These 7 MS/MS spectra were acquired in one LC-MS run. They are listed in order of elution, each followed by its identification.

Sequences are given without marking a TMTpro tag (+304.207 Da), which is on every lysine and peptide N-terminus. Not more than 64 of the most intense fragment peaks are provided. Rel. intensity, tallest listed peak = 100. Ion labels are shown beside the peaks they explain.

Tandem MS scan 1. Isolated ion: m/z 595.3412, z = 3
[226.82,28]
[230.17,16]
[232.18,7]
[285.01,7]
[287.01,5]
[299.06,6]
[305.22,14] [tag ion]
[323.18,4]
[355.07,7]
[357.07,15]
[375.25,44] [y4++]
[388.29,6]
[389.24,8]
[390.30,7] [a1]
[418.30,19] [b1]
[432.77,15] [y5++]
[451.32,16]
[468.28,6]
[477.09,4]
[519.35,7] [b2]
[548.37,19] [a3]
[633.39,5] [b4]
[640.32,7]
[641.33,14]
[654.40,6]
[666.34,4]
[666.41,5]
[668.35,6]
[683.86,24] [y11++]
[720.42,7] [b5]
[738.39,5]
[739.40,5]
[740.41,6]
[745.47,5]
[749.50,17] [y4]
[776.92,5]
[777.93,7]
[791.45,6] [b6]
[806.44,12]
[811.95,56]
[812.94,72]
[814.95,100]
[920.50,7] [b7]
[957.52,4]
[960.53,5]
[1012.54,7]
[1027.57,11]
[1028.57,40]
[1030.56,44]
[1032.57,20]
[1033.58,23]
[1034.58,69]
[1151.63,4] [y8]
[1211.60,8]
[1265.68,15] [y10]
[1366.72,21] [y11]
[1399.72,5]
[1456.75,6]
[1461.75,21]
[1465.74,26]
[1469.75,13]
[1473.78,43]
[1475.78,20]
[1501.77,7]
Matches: {"LTGGSAEDAAKR": "almost certain"}
Formula: C63[13C]14H132N18[15N]4O25
Precursor mass error: -3.8 ppm
Intensity explained: 22%
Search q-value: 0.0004

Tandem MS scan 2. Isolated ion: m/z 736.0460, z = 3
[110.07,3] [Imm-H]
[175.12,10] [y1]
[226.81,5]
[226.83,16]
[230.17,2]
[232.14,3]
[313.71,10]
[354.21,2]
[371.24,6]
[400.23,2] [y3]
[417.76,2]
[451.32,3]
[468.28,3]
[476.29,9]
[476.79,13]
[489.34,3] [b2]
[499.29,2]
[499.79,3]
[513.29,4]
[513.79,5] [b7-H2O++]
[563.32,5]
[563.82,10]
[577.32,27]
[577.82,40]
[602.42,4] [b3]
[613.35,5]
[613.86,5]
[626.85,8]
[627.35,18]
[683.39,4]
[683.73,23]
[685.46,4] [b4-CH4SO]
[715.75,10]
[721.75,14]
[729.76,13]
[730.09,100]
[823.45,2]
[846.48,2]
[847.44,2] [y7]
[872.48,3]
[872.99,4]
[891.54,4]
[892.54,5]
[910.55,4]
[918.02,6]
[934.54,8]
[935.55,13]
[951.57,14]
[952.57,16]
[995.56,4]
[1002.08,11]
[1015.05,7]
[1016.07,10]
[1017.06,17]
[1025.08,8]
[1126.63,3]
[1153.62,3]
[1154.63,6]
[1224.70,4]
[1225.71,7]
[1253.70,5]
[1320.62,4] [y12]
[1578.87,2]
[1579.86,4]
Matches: {"ALLM[Oxidation]HGTEGEVYANPQR": "highly likely"}
Formula: C89[13C]7H153N25[15N]2O30S
Precursor mass error: -0.5 ppm
Intensity explained: 7%
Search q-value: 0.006

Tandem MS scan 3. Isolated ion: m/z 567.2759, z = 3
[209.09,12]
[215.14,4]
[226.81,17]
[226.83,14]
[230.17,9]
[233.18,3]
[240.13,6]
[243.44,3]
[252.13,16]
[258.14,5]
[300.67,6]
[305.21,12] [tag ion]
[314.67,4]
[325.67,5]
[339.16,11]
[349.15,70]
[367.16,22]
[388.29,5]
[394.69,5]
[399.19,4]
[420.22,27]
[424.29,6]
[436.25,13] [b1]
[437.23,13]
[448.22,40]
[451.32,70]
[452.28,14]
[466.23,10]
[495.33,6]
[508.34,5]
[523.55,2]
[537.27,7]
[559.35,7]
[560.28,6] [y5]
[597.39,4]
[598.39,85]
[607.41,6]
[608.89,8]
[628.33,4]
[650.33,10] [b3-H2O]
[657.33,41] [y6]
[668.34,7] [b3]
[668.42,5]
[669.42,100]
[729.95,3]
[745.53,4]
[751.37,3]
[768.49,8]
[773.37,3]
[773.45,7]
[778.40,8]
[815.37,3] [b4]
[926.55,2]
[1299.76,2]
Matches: {"MMTM[Oxidation]LDPANAER": "highly likely"}
Formula: C63[13C]7H119N17[15N]2O23S3
Precursor mass error: -0.3 ppm
Intensity explained: 12%
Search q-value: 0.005

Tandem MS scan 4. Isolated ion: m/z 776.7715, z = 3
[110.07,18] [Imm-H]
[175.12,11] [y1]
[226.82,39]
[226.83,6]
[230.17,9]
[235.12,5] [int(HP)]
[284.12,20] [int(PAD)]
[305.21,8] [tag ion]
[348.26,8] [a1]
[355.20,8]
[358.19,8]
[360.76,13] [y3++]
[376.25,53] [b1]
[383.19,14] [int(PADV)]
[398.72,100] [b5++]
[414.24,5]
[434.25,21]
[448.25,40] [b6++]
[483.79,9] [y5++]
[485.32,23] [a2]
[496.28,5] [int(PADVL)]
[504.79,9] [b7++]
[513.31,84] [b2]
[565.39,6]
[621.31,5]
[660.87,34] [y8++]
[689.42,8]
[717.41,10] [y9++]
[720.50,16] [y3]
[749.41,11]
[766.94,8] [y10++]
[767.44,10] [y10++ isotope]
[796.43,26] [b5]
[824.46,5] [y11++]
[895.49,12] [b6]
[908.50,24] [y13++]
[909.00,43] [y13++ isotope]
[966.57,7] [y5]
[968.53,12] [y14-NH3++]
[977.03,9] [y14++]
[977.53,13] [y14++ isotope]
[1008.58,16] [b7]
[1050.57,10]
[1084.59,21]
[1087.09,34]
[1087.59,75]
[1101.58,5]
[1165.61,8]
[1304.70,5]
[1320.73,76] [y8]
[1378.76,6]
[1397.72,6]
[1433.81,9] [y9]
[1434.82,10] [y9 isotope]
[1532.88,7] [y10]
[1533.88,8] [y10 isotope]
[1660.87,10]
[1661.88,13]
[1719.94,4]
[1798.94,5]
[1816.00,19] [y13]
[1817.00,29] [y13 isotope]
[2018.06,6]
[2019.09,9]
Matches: {"AHPADVLPQEMDKLR": "almost certain"}
Formula: C90[13C]14H172N24[15N]4O29S
Precursor mass error: +0.4 ppm
Intensity explained: 71%
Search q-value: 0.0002

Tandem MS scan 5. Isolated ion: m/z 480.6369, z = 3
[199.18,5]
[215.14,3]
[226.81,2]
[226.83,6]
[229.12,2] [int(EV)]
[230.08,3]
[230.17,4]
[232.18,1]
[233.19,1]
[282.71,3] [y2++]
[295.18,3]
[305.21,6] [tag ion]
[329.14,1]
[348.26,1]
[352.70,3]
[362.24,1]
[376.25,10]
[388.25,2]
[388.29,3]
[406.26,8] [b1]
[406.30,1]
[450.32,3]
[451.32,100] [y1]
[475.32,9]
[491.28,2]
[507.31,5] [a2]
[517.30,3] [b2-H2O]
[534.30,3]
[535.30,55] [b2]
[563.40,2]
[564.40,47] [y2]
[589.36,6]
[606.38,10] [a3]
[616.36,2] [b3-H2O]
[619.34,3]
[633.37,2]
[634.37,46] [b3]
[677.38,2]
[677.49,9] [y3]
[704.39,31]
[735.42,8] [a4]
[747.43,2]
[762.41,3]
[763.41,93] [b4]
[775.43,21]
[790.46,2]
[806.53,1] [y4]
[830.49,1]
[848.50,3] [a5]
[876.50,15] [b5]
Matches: {"TEVELLK": "highly likely"}
Formula: C53[13C]14H116N10[15N]4O19
Precursor mass error: -0.2 ppm
Intensity explained: 74%
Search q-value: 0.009

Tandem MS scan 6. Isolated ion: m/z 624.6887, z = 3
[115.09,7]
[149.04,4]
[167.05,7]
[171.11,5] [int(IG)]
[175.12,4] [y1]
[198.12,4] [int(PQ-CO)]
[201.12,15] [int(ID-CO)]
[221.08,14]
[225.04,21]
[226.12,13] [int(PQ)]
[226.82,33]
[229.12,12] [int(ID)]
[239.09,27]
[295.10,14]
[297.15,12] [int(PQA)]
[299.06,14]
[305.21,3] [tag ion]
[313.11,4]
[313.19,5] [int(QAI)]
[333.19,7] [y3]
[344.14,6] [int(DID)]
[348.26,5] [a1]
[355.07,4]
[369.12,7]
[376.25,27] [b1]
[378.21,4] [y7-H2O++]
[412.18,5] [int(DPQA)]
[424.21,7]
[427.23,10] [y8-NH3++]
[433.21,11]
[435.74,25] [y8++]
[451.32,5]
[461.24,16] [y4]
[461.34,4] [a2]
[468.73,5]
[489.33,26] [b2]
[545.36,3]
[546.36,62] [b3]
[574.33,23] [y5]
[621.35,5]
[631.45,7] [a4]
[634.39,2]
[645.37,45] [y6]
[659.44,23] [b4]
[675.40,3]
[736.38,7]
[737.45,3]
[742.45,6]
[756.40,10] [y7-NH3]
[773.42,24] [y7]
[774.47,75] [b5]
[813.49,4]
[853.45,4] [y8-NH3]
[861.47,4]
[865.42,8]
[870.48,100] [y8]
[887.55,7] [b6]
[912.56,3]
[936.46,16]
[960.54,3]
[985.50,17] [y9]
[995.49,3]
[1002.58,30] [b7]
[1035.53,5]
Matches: {"AIGIDIDPQAIQASR": "almost certain"}
Formula: C75[13C]7H139N21[15N]2O26
Precursor mass error: +0.3 ppm
Intensity explained: 71%
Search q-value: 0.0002

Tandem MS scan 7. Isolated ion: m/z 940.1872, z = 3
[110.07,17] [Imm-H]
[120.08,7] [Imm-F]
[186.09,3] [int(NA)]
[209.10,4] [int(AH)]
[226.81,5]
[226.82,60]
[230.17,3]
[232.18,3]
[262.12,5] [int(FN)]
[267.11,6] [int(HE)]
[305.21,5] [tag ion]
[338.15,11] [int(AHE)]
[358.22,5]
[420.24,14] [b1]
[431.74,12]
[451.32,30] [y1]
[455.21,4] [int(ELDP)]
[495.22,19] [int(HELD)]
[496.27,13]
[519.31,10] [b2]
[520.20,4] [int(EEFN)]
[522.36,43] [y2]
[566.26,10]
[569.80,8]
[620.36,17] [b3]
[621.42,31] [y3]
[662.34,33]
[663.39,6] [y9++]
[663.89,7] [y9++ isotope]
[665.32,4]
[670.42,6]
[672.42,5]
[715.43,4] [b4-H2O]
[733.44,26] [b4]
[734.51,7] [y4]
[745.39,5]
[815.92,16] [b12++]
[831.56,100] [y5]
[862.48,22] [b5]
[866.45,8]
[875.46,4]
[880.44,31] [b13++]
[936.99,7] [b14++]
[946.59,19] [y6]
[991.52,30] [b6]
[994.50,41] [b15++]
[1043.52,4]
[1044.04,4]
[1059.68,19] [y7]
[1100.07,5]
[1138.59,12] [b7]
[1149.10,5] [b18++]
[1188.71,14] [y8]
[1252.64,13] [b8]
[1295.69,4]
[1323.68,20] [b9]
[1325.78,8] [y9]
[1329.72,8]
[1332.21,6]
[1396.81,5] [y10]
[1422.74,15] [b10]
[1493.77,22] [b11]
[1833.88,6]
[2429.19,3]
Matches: {"DVTIEEFNAVAHELDPIVAK": "almost certain"}
Formula: C115[13C]14H206N26[15N]4O39
Precursor mass error: -0.4 ppm
Intensity explained: 75%
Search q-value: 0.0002

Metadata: Digestion protease: trypsin. Mass spectrometer used: Orbitrap Fusion Lumos.